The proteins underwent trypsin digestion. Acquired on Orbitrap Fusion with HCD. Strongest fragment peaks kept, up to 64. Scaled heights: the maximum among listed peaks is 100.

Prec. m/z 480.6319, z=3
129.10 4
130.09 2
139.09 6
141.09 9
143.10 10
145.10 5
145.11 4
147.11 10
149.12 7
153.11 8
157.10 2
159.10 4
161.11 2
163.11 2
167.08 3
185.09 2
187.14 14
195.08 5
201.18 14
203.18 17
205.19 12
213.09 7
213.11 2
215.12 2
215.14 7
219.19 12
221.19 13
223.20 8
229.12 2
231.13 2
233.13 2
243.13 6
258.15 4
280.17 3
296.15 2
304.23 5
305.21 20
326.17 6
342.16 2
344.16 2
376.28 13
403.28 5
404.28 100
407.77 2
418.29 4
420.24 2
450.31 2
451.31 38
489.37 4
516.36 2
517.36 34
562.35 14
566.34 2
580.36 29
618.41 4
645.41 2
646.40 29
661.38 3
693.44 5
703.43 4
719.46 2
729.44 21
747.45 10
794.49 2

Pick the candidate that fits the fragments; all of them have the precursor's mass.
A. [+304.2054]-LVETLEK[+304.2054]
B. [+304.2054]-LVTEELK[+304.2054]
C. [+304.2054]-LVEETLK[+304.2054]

The answer is A. Count the b and y ions that match: 8 for A, 6 for B and 5 for C.

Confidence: 0.99
Annotated peaks: 418.29 = b1 | 451.31 = y1 | 489.37 = a2 | 517.36 = b2 | 562.35 = y2-H2O | 580.36 = y2 | 618.41 = a3 | 646.40 = b3 | 693.44 = y3 | 719.46 = a4 | 729.44 = b4-H2O | 747.45 = b4 | 794.49 = y4